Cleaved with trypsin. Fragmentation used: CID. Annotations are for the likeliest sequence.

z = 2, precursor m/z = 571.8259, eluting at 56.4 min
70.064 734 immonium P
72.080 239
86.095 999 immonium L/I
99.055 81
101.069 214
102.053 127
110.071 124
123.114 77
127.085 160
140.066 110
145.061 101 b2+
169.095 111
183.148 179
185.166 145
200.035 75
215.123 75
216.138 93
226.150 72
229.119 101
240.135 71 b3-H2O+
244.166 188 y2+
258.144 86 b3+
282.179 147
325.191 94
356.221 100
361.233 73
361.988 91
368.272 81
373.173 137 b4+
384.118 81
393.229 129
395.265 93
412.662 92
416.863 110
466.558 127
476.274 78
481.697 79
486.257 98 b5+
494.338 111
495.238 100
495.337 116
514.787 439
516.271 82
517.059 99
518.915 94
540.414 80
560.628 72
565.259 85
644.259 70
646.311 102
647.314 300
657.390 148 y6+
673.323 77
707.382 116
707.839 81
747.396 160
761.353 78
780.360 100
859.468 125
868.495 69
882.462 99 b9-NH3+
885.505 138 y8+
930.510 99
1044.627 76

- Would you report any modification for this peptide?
  No, none to report.

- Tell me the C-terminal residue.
  Lysine (K)

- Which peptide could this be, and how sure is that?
  1) GSIDIAQTIPK	0.99

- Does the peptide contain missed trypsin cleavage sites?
  None.